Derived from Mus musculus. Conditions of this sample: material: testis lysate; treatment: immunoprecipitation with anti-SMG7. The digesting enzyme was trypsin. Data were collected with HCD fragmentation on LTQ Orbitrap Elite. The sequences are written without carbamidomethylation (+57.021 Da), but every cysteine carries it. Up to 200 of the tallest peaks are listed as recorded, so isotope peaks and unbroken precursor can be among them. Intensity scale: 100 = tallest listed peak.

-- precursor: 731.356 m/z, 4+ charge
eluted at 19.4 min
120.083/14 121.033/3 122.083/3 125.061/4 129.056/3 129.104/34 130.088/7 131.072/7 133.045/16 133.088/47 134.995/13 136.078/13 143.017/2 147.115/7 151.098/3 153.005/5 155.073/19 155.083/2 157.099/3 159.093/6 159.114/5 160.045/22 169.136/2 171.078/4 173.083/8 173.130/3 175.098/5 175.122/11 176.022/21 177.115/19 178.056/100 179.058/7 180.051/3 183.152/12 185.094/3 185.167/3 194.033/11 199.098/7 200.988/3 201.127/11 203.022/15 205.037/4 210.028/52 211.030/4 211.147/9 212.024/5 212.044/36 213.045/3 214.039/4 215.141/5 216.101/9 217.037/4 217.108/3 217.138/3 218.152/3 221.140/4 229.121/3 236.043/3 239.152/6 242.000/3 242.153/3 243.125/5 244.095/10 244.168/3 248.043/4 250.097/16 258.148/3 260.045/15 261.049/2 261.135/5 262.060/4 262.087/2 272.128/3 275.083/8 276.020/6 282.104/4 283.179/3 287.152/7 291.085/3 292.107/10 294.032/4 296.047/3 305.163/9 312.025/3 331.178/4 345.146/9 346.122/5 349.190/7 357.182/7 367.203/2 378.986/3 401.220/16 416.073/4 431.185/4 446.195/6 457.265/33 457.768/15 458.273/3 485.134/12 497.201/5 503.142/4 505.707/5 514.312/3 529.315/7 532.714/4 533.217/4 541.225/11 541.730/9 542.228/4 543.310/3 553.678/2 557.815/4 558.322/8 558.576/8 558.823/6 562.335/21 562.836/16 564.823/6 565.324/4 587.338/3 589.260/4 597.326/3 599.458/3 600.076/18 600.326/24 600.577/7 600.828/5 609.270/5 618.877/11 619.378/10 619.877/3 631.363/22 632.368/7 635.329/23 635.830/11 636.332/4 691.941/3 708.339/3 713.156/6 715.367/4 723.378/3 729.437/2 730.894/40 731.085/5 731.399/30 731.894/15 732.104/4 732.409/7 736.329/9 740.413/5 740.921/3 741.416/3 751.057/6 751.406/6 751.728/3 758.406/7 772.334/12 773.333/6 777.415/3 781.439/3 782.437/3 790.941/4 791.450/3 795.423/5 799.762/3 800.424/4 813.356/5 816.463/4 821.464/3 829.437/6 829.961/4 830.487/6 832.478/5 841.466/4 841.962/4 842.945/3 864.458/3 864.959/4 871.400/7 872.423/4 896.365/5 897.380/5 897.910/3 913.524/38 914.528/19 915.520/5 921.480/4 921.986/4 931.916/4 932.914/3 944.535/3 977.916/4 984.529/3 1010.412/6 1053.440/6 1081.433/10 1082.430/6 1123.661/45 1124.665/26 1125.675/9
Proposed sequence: NCRGTFCNACTTNELPLPSSIKPER
Confidence in the match: 0.90
Could also be: none close
Monoisotopic mass: 2921.3582 Da
Cleavages seen: 18 of 24
Order not fixed by the main ion series: N1-C2, G4-T5, N13-E14, P16-L17, S20-I21, P23-E24
Peaks accounted for:
y10+	1123.661
y8+	913.524
y8++	457.265
y10+ 13C	1124.665
y10++	562.335
y8+ 13C	914.528
y10++ 13C	562.836
imm C(cam)	133.045
y3+	401.220
y8++ 13C	457.768
imm F	120.083
y11++	618.877
y1+	175.122
b9++	541.225
b9+	1081.433
y11++ 13C	619.378
b6+	736.329
internal TNE	345.146
b3++	216.101
y10+ 13C2	1125.675
b9++ 13C	541.730
b2+	275.083
internal NEL	357.182
y4+	529.315
b8+	1010.412
b9+ 13C	1082.430
internal TTNE	446.195
b7+	896.365
b8++	505.707
y13++	740.413
internal CNA	346.122
b9-NH3++	532.714
b3+	431.185
y7+	816.463
b9++ 13C2	542.228
y15++ 13C	841.962
y16++ 13C	921.986
b9-NH3++ 13C	533.217
b5+	589.260
y14++	790.941
y15++	841.466
y16++	921.480
y14-NH3++	782.437
a6+	708.339
y11++ 13C2	619.877
internal PSS	272.128
y8++ 13C2	458.273
y6+	729.437